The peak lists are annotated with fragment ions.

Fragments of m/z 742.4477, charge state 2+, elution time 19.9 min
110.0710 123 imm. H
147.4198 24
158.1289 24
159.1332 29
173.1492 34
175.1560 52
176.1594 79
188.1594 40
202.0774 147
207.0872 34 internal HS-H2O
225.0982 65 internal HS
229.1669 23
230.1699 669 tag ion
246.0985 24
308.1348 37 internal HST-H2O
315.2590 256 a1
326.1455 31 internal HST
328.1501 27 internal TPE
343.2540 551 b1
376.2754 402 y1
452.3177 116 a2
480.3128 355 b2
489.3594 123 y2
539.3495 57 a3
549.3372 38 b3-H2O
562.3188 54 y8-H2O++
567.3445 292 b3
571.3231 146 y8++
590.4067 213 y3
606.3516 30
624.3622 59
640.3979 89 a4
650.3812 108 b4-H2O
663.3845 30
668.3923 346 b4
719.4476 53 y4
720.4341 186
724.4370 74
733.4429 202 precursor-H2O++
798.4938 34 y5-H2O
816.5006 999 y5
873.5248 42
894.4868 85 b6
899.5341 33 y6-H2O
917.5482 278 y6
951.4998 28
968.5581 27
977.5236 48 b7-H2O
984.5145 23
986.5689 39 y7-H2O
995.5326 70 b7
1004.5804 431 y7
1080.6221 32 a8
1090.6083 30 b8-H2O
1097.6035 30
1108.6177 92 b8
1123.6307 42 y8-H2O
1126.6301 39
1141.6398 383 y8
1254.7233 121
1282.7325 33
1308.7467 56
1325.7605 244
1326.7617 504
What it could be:
1) (+229.16)-LHSTPETIK(+229.16): 99%
Modifications: a TMT 6/10/11-plex tag on the N-terminus and a TMT 6/10/11-plex tag on K9
Calculated monoisotopic mass: 1482.8812 Da
Error: -0.2 ppm
Backbone bonds with an ion: 8 of 8
Measured neutral mass: 1482.881 Da
Order not fixed by the main ion series: none

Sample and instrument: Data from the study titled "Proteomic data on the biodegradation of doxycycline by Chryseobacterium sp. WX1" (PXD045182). Material from Chryseobacterium sp. P567 was analysed. Sample conditions: strain: WX1; material: cells; time: 24 h; medium: doxycycline degradation medium. Digestion protease: trypsin. Spectra were recorded on Orbitrap Exploris 480 using HCD fragmentation.